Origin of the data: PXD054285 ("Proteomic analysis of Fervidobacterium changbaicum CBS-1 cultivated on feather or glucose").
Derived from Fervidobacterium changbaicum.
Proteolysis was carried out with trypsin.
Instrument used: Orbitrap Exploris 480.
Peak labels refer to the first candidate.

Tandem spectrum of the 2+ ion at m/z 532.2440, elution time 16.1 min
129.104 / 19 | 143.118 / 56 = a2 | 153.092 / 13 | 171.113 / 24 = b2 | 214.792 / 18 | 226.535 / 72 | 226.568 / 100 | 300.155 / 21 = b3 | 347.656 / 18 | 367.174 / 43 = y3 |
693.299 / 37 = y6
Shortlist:
#1 AVEAPNDPNH | 0.90
PTMs: none | Precursor error: +0.4 ppm | Backbone bonds with an ion: 4 of 9